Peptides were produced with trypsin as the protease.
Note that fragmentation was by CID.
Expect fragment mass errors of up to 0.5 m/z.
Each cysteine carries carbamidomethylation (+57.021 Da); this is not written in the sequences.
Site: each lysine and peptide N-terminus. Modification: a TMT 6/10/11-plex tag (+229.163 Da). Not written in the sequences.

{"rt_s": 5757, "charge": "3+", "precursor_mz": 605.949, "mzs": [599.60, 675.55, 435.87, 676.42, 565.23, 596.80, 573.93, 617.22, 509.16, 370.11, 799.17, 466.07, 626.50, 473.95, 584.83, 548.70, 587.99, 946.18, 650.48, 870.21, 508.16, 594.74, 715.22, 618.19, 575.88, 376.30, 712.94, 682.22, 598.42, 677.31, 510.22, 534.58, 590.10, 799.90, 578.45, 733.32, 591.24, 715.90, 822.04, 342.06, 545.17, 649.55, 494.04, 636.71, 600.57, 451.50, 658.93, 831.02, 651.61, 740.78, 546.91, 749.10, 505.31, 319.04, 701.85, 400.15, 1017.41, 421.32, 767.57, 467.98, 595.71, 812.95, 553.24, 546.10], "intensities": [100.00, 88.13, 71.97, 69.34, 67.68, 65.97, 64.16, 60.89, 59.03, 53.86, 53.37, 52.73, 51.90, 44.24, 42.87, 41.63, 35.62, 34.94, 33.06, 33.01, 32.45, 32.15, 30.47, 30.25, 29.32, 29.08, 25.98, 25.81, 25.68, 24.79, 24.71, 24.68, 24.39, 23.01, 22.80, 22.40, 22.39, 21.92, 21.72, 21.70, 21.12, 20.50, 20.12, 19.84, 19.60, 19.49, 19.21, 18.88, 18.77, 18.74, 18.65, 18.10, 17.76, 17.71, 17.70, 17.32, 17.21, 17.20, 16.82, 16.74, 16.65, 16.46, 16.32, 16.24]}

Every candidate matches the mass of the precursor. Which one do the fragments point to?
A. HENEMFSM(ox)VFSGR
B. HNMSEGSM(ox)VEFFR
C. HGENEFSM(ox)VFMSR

The peptide is HENEMFSM(ox)VFSGR (A). How many b and y ions match? 16 for A, 2 for B and 1 for C.

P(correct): 0.95
Peak assignments:
m/z 319.04: y3
m/z 370.11: b4^2+
m/z 400.15: y7^2+
m/z 435.87: b5^2+
m/z 466.07: y4
m/z 473.95: y8^2+
m/z 509.16: b6^2+
m/z 565.23: y5
m/z 626.50: b8^2+
m/z 675.55: b9^2+
m/z 749.10: b10^2+
m/z 799.17: y7
m/z 870.21: b5
m/z 946.18: y8
m/z 1017.41: b6